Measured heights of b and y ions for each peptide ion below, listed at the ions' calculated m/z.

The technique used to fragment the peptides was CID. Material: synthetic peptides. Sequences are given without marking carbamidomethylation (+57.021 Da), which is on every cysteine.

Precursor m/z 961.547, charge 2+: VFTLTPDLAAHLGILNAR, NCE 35
[
348.19  3 = b3
360.20  2 = y3
461.28  2 = b4
473.28  8 = y4
518.31  1 = y10++
562.32  6 = b5
574.85  3 = y11++
583.81  1 = b11++
586.37  4 = y5
632.36  1 = y12++
640.36  1 = b12++
643.39  22 = y6
659.38  1 = b6
680.89  25 = y13++
725.41  1 = b14++
731.41  15 = y14++
756.47  15 = y7
774.40  2 = b7
787.95  10 = y15++
838.97  19 = b16++
887.49  1 = b8
893.53  26 = y8
912.01  3 = y17++
964.57  1 = y9
1029.56  1 = b10
1035.61  14 = y10
1148.69  15 = y11
1166.62  7 = b11
1263.72  4 = y12
1279.70  11 = b12
1336.73  2 = b13
1360.77  100 = y13
1449.81  6 = b14
1461.82  14 = y14
1562.89  2 = b15
1574.90  2 = y15
1675.95  1 = y16
1676.94  1 = b16
1747.97  1 = b17
]

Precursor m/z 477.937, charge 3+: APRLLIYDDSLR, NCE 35
[
163.10  1 = b3++
169.10  1 = b2
175.12  2 = y1
188.12  1 = y3++
245.63  1 = y4++
276.19  6 = b5++
288.20  3 = y2
303.15  8 = y5++
325.20  1 = b3
332.73  42 = b6++
375.24  21 = y3
384.68  100 = y6++
414.26  49 = b7++
438.28  3 = b4
441.22  12 = y7++
471.77  6 = b8++
490.26  41 = y4
529.29  12 = b9++
551.37  40 = b5
554.31  4 = y9++
572.80  4 = b10++
605.29  79 = y5
629.35  2 = b11++
632.36  2 = y10++
664.45  95 = b6
680.88  1 = y11++
768.35  60 = y6
827.51  6 = b7
881.44  3 = y7
942.54  1 = b8
1057.57  1 = b9
1144.60  1 = b10
]

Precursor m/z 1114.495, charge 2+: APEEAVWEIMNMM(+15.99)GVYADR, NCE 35
[
361.18  15 = y3
427.18  10 = b4
498.22  10 = b5
524.25  91 = y4
597.29  33 = b6
602.25  1 = y10++
623.31  10 = y5
680.34  61 = y6
723.31  1 = y12++
783.37  25 = b7
816.35  5 = y13++
827.37  39 = y7
865.89  3 = y14++
901.41  2 = y15++
912.41  32 = b8
958.41  42 = y8
1025.49  52 = b9
1030.45  8 = y17++
1072.46  100 = y9
1156.53  30 = b10
1203.50  59 = y10
1270.58  18 = b11
1316.58  40 = y11
1401.62  17 = b12
1445.62  31 = y12
1548.65  15 = b13
1605.67  4 = b14
1631.70  35 = y13
1704.74  16 = b15
1730.77  6 = y14
1801.81  2 = y15
1867.81  4 = b16
1930.85  1 = y16
1938.84  2 = b17
]

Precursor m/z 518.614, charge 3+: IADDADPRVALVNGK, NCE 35
[
147.11  1 = y1
185.13  2 = b2
204.13  1 = y2
209.13  1 = y4++
265.67  1 = y5++
300.16  1 = b3
301.19  1 = y6++
318.18  1 = y3
350.72  1 = y7++
415.18  2 = b4
417.25  1 = y4
427.70  1 = b8++
428.77  1 = y8++
477.24  100 = b9++
477.30  100 = y9++
486.22  2 = b5
530.33  1 = y5
534.81  1 = y10++
569.30  1 = b11++
570.33  2 = y11++
601.25  28 = b6
601.37  28 = y6
627.84  2 = y12++
685.36  18 = y13++
698.30  2 = b7
700.44  1 = y7
704.36  1 = b14++
720.88  8 = y14++
854.40  1 = b8
953.47  1 = b9
953.59  1 = y9
]

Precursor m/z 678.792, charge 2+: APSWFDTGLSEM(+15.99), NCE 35
[
256.13  1 = b3
295.10  8 = y2
382.13  51 = y3
442.21  11 = b4
495.21  8 = y4
552.23  25 = y5
589.28  28 = b5
653.28  28 = y6
704.30  19 = b6
768.31  28 = y7
805.35  23 = b7
862.37  6 = b8
915.38  20 = y8
975.46  100 = b9
1062.49  21 = b10
1101.46  2 = y9
1191.53  45 = b11
]

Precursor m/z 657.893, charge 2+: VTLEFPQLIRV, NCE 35
[
201.12  2 = b2
274.19  27 = y2
314.21  1 = b3
363.24  2 = y6++
387.27  10 = y3
436.77  8 = y7++
443.25  16 = b4
500.36  7 = y4
501.29  2 = y8++
557.83  22 = y9++
590.32  30 = b5
599.35  39 = b10++
608.36  9 = y10++
628.41  4 = y5
687.37  2 = b6
725.47  100 = y6
815.43  3 = b7
872.54  50 = y7
928.51  7 = b8
1001.58  19 = y8
1041.60  20 = b9
1114.66  11 = y9
1197.70  1 = b10
1215.71  1 = y10
]

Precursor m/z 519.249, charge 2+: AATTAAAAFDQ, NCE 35
[
147.08  1 = y1
244.13  3 = b3
262.10  14 = y2
345.18  1 = b4
409.17  23 = y3
416.21  4 = b5
480.21  100 = y4
487.25  32 = b6
551.25  39 = y5
558.29  90 = b7
622.28  9 = y6
629.33  21 = b8
693.32  3 = y7
776.39  23 = b9
794.37  2 = y8
891.42  5 = b10
895.42  1 = y9
966.45  1 = y10
]

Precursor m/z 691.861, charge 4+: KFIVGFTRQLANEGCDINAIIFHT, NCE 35
[
195.13  1 = b3++
202.60  1 = y3++
257.12  4 = y2
259.14  1 = y4++
273.18  1 = b5++
276.17  1 = b2
317.19  1 = b8+++
346.71  1 = b6++
351.20  1 = y6++
389.25  1 = b3
397.57  1 = b10+++
404.19  11 = y3
459.27  1 = b12+++
475.28  1 = b8++
488.32  1 = b4
517.28  50 = y4
522.28  1 = y9++
539.31  2 = b9++
545.34  1 = b5
574.63  2 = b15+++
595.86  4 = b10++
602.29  1 = y10++
630.36  36 = y5
630.81  36 = y11++
657.99  5 = y17+++
695.33  1 = y12++
701.40  15 = y6
752.92  7 = b13++
759.71  1 = y20+++
781.43  7 = b14++
787.75  22 = b21+++
787.87  22 = y14++
793.46  1 = b7
815.44  46 = y7
830.43  1 = y22+++
836.77  12 = b22+++
844.41  1 = y15++
861.44  15 = b15++
882.46  47 = b23+++
908.44  1 = y16++
918.96  100 = b16++
928.53  2 = y8
949.56  1 = b8
975.50  35 = b17++
986.49  1 = y17++
1032.52  10 = b18++
1043.55  3 = y9
1068.04  47 = b19++
1077.62  1 = b9
1110.55  1 = y19++
1124.58  13 = b20++
1181.12  2 = b21++
1188.59  1 = y21++
1190.70  1 = b10
1203.58  1 = y10
1254.66  1 = b22++
1260.60  1 = y11
1261.74  1 = b11
1375.78  1 = b12
1389.65  1 = y12
1503.69  1 = y13
1504.83  1 = b13
1561.85  1 = b14
]

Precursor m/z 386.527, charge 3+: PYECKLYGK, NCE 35
[
147.11  7 = y1
184.10  1 = y3++
204.13  17 = y2
240.64  16 = y4++
261.12  33 = b2
304.69  4 = y5++
339.65  11 = b5++
367.20  70 = y3
390.17  8 = b3
396.19  12 = b6++
449.23  34 = y7++
477.72  7 = b7++
480.28  52 = y4
506.23  7 = b8++
530.76  100 = y8++
550.20  16 = b4
608.38  4 = y5
678.29  15 = b5
768.41  8 = y6
791.38  2 = b6
897.45  1 = y7
954.44  1 = b7
]

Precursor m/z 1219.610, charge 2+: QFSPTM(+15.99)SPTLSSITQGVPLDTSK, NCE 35
[
363.17  1 = b3
450.22  5 = y4
460.22  1 = b4
561.27  1 = b5
563.30  3 = y5
623.34  2 = y12++
660.36  100 = y6
708.30  1 = b6
723.40  1 = y14++
759.42  8 = y7
795.33  4 = b7
816.45  21 = y8
822.45  2 = y16++
892.39  1 = b8
939.48  2 = y18++
944.50  7 = y9
1038.53  42 = y20++
1045.55  32 = y10
1082.05  31 = y21++
1106.52  16 = b10
1155.58  21 = y22++
1158.64  13 = y11
1193.55  9 = b11
1245.67  16 = y12
1280.58  2 = b12
1332.70  30 = y13
1393.67  5 = b13
1445.78  6 = y14
1494.71  3 = b14
1546.83  2 = y15
1622.77  5 = b15
1643.89  24 = y16
1679.79  3 = b16
1730.92  13 = y17
1778.86  31 = b17
1877.95  2 = y18
1979.00  1 = y19
1989.00  2 = b19
]